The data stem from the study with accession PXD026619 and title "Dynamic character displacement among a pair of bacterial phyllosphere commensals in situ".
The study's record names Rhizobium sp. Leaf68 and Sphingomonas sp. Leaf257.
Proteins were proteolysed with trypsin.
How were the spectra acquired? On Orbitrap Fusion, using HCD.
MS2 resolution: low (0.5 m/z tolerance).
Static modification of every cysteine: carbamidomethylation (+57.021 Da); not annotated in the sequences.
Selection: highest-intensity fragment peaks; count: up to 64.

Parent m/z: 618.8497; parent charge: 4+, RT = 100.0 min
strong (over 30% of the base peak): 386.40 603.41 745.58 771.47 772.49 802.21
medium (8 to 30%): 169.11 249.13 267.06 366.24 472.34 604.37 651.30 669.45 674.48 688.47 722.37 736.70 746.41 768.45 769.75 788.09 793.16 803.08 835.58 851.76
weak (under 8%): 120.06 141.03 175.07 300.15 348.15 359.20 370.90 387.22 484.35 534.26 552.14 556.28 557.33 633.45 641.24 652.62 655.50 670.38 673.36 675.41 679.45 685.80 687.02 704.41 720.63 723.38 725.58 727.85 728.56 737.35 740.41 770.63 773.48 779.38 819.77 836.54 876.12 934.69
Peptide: EHVGEVALVVDRANLVPAMIALR
How sure: confident, 99%
Chemical formula: C109H186N32O31S
Theoretical neutral mass: 2471.3682 Da
Mass error: +0.6 ppm
Matched intensity: 68%
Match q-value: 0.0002
From protein: NADH-quinone oxidoreductase subunit C (nuoC, A0A7Y7QS22)
Order not fixed by the main ion series: E1-H2, G4-V6, D11-A13, A21-L22
Marked peaks:
y(1): 175.07
b(2)-H2O: 249.13
b(2): 267.06
y(3): 359.20
b(3): 366.24
y(7)++: 386.40
y(4): 472.34
b(5)-H2O: 534.26
y(5): 603.41
y(5) isotope: 604.37
b(6): 651.30
y(6): 674.48
y(6) isotope: 675.41
b(13)++: 688.47
b(7)-H2O: 704.41
y(13)++: 720.63
b(7): 722.37
b(7) isotope: 723.38
b(14)++: 745.58
y(7): 771.47
y(7) isotope: 772.49
b(15)-H2O++: 793.16
b(15)++: 802.21
b(8): 835.58
b(8) isotope: 836.54
b(16)++: 851.76
y(16)++: 876.12